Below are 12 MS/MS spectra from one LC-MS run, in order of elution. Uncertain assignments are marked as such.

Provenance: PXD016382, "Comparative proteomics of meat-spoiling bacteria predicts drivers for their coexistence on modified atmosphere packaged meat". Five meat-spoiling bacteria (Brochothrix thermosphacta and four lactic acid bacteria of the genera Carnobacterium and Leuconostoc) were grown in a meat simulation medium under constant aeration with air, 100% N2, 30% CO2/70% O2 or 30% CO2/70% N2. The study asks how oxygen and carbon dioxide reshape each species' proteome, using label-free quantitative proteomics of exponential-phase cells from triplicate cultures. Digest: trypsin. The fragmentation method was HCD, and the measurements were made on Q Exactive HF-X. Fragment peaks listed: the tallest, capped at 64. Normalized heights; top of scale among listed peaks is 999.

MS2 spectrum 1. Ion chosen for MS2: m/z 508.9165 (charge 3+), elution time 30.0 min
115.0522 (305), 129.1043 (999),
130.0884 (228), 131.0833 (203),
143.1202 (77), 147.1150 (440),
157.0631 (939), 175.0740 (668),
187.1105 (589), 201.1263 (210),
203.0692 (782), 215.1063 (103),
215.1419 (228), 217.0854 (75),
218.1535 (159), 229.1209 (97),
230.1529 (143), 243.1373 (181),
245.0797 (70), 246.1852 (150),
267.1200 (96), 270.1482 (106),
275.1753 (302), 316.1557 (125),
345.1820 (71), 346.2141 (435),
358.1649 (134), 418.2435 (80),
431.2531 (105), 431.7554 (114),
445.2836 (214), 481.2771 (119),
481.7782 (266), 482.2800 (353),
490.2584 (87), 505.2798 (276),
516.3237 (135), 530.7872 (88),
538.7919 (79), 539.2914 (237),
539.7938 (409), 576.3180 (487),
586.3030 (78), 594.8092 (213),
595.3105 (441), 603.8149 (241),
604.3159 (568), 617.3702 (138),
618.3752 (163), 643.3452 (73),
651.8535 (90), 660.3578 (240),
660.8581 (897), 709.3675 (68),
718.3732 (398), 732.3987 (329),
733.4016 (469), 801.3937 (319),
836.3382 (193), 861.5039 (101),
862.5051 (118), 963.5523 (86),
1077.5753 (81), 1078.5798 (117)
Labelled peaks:
418.2435	y4
505.2798	y5 +S
576.3180	y6 +A
836.3382	b7
Candidate: YHTTEM(+15.99)GLASSGVR
Est. probability: 0.90

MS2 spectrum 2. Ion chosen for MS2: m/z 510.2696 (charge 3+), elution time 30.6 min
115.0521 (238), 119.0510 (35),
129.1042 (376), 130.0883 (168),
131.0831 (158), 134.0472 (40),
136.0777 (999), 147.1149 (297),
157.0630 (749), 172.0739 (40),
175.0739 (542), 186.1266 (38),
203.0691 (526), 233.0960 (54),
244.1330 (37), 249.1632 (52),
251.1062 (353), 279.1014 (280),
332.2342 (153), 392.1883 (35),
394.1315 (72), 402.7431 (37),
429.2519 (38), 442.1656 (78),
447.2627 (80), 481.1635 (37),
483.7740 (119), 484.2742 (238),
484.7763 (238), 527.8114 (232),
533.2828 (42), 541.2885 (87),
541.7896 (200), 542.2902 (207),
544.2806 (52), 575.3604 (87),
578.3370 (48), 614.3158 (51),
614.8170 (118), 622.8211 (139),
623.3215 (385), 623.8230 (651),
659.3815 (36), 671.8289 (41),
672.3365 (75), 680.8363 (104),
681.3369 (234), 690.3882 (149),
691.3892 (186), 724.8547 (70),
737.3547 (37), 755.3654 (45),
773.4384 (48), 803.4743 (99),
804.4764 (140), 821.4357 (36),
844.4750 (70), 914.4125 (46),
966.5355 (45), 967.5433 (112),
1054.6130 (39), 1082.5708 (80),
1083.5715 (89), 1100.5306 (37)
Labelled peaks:
147.1149	y1 +K
773.4384	y6
844.4750	y7 +A
1054.6130	y9 +PL
527.8114	y9++
578.3370	y10++ +T
172.0739	b2 +NG
129.1042	y1-H2O
130.0883	y1-NH3
Candidate: NGSDTPLANENIRK
Est. probability: 0.90

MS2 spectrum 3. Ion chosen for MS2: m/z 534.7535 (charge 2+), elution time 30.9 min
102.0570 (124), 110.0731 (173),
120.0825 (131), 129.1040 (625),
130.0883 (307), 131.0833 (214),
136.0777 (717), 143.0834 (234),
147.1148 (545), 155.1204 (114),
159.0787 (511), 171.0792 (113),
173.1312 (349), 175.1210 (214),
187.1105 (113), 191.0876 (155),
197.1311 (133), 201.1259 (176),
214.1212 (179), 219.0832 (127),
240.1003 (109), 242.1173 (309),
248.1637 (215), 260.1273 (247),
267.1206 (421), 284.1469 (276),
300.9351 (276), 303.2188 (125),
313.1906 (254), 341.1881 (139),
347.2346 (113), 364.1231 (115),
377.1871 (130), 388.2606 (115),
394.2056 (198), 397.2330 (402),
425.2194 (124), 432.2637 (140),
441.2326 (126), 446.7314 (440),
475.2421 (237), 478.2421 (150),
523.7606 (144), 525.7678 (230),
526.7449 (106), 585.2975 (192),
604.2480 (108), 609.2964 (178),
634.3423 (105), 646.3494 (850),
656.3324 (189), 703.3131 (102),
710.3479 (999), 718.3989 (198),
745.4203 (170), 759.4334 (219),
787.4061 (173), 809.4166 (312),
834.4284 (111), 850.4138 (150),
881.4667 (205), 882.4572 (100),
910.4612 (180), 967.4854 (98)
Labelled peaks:
175.1210	y1 +R
432.2637	y4 +VTG
634.3423	y6 +AM
834.4284	y8 +EA
364.1231	b3 +SM(+15.99)E
171.0792	b2-CH4SO
102.0570	imm. E
Candidate: SM(+15.99)EAAMVTGR
Est. probability: 0.60
Also possible: SMEAAM(+15.99)VTGR (0.25)
Same sequence; the site is what is uncertain.
Looks chimeric with: TGTVTM(+15.99)DVTK (2+, m/z 534.77): y1 147.1148, b2 159.0787, y2 248.1637, b3 260.1273, y3 347.2346, y5 609.2964, y6 710.3479, y7 809.4166, y9 967.4854

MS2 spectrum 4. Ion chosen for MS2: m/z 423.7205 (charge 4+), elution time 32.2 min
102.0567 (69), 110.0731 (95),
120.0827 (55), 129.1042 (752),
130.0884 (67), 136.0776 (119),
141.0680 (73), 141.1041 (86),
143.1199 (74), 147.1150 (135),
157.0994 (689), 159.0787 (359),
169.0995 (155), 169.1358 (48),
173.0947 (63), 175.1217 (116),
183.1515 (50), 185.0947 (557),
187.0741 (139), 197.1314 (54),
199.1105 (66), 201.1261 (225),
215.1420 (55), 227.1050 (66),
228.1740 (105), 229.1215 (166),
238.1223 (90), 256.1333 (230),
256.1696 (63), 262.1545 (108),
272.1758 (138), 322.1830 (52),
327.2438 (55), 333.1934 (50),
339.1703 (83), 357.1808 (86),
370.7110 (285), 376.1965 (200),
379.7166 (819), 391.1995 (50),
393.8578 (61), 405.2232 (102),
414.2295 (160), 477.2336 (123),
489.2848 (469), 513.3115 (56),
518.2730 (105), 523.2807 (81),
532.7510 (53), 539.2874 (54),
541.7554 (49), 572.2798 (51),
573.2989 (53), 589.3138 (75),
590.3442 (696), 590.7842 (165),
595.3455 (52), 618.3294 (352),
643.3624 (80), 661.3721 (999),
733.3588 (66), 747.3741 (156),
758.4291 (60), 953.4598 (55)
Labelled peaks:
147.1150	y1 +K
539.2874	y4 +YTQ
953.4598	y8
477.2336	y8++
541.7554	y9++ +E
393.8578	y10+++ +P
187.0741	b2 +DA
513.3115	b5 +VKV
129.1042	y1-H2O
130.0884	y1-NH3
532.7510	y9-H2O++
199.1105	b4-NH3++
159.0787	a2
102.0567	imm. E
110.0731	imm. H
136.0776	imm. Y
Candidate: DAVKVPEGGYHYTQK
Est. probability: 0.90

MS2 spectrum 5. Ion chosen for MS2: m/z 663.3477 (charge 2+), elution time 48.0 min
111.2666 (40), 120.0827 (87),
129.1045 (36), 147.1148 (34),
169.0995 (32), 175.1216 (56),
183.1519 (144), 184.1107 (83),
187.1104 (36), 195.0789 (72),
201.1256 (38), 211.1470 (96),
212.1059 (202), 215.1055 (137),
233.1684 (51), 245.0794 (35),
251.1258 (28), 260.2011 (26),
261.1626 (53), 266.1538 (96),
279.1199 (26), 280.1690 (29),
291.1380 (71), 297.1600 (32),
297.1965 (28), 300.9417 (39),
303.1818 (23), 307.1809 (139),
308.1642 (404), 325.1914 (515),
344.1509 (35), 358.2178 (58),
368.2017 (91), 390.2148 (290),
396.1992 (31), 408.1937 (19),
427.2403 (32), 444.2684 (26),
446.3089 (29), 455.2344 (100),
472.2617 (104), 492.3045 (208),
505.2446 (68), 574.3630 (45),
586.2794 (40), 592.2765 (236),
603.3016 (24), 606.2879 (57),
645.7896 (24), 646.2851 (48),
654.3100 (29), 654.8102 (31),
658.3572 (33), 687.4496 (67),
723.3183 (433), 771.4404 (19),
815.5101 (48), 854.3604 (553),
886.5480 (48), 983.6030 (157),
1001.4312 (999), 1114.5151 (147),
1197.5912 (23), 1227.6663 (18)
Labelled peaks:
175.1216	y1 +R
1197.5912	y10
658.3572	b6
169.0995	b2-NH3
120.0827	imm. F
Candidate: KGLEMVMNTFR
Est. probability: 0.90

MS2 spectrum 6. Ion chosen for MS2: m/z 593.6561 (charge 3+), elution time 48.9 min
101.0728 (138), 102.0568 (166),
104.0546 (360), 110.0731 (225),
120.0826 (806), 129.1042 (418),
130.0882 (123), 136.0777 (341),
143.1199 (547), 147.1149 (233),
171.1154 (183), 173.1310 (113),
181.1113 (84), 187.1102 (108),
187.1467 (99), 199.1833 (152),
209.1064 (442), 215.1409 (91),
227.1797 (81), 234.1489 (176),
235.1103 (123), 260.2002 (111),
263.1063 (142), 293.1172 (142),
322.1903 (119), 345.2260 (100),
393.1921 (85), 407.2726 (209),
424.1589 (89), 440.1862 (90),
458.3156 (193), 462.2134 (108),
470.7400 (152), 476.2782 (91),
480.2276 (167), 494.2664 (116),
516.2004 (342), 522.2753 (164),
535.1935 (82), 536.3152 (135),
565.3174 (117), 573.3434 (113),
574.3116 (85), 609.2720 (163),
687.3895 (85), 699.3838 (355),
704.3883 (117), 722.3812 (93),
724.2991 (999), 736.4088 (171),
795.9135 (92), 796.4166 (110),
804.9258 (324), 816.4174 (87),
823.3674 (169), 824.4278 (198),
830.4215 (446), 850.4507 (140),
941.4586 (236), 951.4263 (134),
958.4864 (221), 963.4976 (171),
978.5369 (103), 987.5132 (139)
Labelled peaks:
345.2260	y3 +GIR
458.3156	y4 +L
573.3434	y5 +D
736.4088	y6 +Y
978.5369	y8 +EI
704.3883	y12++
804.9258	y14++ +SN
171.1154	b2 +AV
522.2753	b10++
795.9135	y14-H2O++
796.4166	y14-NH3++
143.1199	a2
102.0568	imm. E
136.0777	imm. Y
Candidate: AVSNEATKEIYDLGIR
Est. probability: 0.90
Looks chimeric with: HAPSSEDVQMYEFLK (3+, m/z 594.29): y1 147.1149, b2 209.1064, y2 260.2002, b4 393.1921, y3 407.2726, b5 480.2276, y4 536.3152, b6 609.2720, y5 699.3838, b7 724.2991, b8 823.3674, y6 830.4215, b9 951.4263, y7 958.4864

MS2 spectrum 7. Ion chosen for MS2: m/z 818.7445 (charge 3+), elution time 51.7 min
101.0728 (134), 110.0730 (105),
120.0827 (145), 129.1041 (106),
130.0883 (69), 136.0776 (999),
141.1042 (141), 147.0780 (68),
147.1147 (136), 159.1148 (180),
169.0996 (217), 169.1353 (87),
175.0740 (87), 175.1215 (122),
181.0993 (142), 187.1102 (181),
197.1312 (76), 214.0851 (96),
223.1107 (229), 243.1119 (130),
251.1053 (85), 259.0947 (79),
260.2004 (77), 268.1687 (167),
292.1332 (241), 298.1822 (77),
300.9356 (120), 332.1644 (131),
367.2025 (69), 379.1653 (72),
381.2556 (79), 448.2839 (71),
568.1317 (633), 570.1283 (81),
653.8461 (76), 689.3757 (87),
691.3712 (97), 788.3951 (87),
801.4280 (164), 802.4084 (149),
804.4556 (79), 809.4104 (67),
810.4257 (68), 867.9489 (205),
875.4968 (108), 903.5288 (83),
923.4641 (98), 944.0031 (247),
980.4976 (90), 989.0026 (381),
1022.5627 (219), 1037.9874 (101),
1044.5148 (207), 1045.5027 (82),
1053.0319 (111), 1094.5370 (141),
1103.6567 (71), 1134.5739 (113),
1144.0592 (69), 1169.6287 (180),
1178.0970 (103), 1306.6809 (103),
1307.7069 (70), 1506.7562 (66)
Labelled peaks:
147.1147	y1 +K
260.2004	y2 +L
448.2839	y4 +ST
691.3712	y6 +NE
804.4556	y7 +L
875.4968	y8 +A
1022.5627	y9 +F
1169.6287	y10 +F
653.8461	y11++ +H
689.3757	y12++ +A
867.9489	y15++ +VEE
989.0026	y17++ +NQ
1053.0319	y18++ +Q
1134.5739	y19++ +Y
187.1102	b2 +VS
129.1041	y1-H2O
130.0883	y1-NH3
809.4104	y14-H2O++
923.4641	y16-NH3++
980.4976	y17-NH3++
1044.5148	y18-NH3++
169.0996	b2-H2O
332.1644	b3-H2O
159.1148	a2
223.1107	int(SY-CO)
243.1119	int(QN)
251.1053	int(SY)
259.0947	int(EE)
292.1332	int(YQ)
379.1653	int(SYQ)
101.0728	imm. Q
110.0730	imm. H
120.0827	imm. F
136.0776	imm. Y
Candidate: VSYQNQVEEAHFFALNESTLK
Est. probability: 0.99

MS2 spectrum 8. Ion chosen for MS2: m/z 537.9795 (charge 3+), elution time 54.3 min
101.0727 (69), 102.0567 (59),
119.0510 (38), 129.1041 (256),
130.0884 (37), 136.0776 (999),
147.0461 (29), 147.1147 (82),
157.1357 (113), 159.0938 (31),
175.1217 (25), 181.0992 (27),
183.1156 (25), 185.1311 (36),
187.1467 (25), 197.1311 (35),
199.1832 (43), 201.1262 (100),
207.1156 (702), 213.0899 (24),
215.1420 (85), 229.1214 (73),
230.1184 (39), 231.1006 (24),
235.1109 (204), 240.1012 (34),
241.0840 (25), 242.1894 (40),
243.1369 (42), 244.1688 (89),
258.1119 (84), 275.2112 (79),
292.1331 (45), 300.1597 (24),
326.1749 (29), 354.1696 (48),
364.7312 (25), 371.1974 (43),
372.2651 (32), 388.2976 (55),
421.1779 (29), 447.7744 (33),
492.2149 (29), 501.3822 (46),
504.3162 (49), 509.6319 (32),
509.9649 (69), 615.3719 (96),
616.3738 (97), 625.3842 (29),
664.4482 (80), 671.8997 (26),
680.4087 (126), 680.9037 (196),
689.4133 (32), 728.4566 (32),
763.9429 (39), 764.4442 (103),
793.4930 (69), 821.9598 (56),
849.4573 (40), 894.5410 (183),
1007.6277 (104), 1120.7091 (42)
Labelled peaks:
147.1147	y1 +K
275.2112	y2 +K
388.2976	y3 +L
501.3822	y4 +L
664.4482	y5 +Y
793.4930	y6 +E
894.5410	y7 +T
447.7744	y7++
1007.6277	y8 +L
504.3162	y8++
1120.7091	y9 +I
625.3842	y10++ +E
689.4133	y11++ +Q
235.1109	b2 +AY
492.2149	b4 +QE
129.1041	y1-H2O
130.0884	y1-NH3
616.3738	y10-H2O++
680.4087	y11-H2O++
680.9037	y11-NH3++
207.1156	a2
187.1467	int(LT-CO)
197.1311	int(LT-H2O)
213.0899	int(TE-H2O)
215.1420	int(LT)
230.1184	int(QE-CO)
231.1006	int(TE)
240.1012	int(QE-H2O)
242.1894	int(LK)
243.1369	int(EI)
258.1119	int(QE)
292.1331	int(YQ)
371.1974	int(QEI)
421.1779	int(YQE)
101.0727	imm. Q
102.0567	imm. E
136.0776	imm. Y
Candidate: AYQEILTEYLLKK
Est. probability: 0.99

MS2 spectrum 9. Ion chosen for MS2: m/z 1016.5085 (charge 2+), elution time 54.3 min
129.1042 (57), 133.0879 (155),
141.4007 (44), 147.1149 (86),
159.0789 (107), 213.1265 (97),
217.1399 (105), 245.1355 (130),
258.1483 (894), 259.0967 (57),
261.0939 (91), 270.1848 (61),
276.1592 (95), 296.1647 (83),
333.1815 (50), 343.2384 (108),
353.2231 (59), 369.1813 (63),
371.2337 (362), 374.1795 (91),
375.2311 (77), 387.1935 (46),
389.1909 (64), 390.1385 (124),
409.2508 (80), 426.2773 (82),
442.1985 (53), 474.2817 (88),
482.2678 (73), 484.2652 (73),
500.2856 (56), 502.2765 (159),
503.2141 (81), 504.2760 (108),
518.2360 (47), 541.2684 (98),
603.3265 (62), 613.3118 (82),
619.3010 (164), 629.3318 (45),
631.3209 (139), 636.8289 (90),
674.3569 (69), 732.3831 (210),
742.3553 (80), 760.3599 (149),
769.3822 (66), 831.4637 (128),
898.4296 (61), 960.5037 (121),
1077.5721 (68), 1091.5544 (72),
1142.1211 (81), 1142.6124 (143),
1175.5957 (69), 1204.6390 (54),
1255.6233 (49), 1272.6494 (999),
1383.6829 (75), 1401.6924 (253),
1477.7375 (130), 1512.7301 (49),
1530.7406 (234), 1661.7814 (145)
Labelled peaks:
147.1149	y1 +K
276.1592	y2 +E
375.2311	y3 +V
504.2760	y4 +E
619.3010	y5 +D
732.3831	y6 +L
831.4637	y7 +V
960.5037	y8 +E
1175.5957	y10 +SQ
1272.6494	y11 +P
636.8289	y11++
1401.6924	y12 +E
1530.7406	y13 +E
1661.7814	y14 +M
159.0789	b2 +TG
258.1483	b3 +V
371.2337	b4 +L
502.2765	b5 +M
631.3209	b6 +E
760.3599	b7 +E
129.1042	y1-H2O
1255.6233	y11-NH3
1383.6829	y12-H2O
1512.7301	y13-H2O
353.2231	b4-H2O
484.2652	b5-H2O
613.3118	b6-H2O
742.3553	b7-H2O
343.2384	a4
474.2817	a5
603.3265	a6
217.1399	int(LM-CO)
245.1355	int(LM)
259.0967	int(EE)
261.0939	int(ME)
270.1848	int(GVL)
374.1795	int(LME)
390.1385	int(MEE)
442.1985	int(EPSQ)
541.2684	int(PSQEV)
Candidate: TGVLMEEPSQEVLDEVEK
Est. probability: 0.99

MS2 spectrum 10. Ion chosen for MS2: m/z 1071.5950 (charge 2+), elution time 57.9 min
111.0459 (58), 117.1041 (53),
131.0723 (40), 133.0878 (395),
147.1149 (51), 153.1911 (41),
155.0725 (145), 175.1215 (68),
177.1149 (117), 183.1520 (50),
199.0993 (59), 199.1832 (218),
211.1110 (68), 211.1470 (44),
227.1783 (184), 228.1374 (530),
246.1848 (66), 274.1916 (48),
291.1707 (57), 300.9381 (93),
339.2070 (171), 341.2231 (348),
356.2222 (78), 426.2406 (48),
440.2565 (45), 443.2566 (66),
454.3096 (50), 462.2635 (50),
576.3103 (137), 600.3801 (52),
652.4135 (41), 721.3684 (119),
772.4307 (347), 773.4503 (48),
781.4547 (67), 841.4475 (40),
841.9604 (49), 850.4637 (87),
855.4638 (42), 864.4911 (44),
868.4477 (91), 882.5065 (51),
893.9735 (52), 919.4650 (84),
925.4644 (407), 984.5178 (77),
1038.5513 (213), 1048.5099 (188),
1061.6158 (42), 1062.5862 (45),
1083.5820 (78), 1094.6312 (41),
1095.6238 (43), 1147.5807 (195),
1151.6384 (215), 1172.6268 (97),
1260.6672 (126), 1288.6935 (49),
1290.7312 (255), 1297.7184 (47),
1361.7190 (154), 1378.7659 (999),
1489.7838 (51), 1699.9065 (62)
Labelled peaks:
147.1149	y1 +K
246.1848	y2 +V
462.2635	y4 +TD
576.3103	y5 +N
772.4307	y7 +PV
919.4650	y8 +M(+15.99)
1048.5099	y9 +E
1147.5807	y10 +V
1260.6672	y11 +L
1361.7190	y12 +T
1489.7838	y13 +Q
1699.9065	y15 +PL
850.4637	y15++
893.9735	y16++ +S
227.1783	b2 +II
356.2222	b3 +E
443.2566	b4 +S
781.4547	b7 +PLQ
882.5065	b8 +T
855.4638	y8-CH4SO
984.5178	y9-CH4SO
1083.5820	y10-CH4SO
1297.7184	y12-CH4SO
841.4475	y15-H2O++
864.4911	b8-H2O
199.1832	a2
1062.5862	p-H2O++
339.2070	int(PLQ)
426.2406	int(SPLQ)
440.2565	int(PLQT)
652.4135	int(PLQTLV)
Candidate: IIESPLQTLVEM(+15.99)PVNTDVK
Est. probability: 0.90

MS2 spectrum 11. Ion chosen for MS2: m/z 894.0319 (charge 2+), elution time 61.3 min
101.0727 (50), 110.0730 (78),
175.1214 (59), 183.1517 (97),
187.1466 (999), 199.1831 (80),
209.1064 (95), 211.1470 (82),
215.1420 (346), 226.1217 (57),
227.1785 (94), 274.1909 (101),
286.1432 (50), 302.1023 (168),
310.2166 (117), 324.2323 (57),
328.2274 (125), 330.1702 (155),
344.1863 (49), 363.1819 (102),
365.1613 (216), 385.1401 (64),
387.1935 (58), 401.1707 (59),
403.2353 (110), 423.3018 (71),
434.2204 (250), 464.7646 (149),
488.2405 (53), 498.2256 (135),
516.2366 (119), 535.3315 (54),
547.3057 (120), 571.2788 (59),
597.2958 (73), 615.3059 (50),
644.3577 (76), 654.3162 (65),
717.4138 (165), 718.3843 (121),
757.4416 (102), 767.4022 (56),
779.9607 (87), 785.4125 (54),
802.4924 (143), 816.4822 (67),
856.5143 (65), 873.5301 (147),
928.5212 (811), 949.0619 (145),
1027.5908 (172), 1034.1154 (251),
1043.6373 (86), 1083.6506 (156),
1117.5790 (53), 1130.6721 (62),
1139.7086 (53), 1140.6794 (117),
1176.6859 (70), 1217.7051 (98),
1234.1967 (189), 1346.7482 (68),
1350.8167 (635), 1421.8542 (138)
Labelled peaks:
535.3315	y5
802.4924	y8 +PAV
873.5301	y9 +A
1043.6373	y11 +GI
1130.6721	y12 +S
1217.7051	y13 +S
1346.7482	y14 +E
227.1785	b2 +II
328.2274	b3 +T
310.2166	b3-H2O
423.3018	b4-H2O
199.1831	a2
Candidate: IITIESSGIAPAVFAGLK
Est. probability: 0.90

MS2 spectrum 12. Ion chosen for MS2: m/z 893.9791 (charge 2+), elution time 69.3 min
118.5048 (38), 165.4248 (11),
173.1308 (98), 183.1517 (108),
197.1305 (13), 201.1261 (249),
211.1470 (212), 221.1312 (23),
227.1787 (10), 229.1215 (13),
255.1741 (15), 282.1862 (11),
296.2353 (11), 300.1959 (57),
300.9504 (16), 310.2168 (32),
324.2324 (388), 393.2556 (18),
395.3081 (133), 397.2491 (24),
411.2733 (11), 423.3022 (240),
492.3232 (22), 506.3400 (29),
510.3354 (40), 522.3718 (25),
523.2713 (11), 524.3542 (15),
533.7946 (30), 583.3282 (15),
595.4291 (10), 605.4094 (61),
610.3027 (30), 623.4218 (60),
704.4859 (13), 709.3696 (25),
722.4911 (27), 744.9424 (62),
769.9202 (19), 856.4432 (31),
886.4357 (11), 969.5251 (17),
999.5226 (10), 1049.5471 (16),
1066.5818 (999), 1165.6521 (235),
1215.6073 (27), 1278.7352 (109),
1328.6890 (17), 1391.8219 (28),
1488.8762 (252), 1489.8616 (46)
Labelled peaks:
886.4357	y8
999.5226	y9 +L
1215.6073	y11 +SE
1328.6890	y12 +L
769.9202	y14++ +PL
221.1312	a2
Candidate: TFPLLSELLDAYYGGK
Est. probability: 0.90
Looks chimeric with: SIVPLLVPLFVSSFNR (2+, m/z 894.54): b2 201.1261, b3 300.1959, b4 397.2491, b5 510.3354, y4 523.2713, y5 610.3027, b6 623.4218, y6 709.3696, b7 722.4911, y7 856.4432, y8 969.5251, y9 1066.5818, y10 1165.6521, y11 1278.7352, y12 1391.8219, y13 1488.8762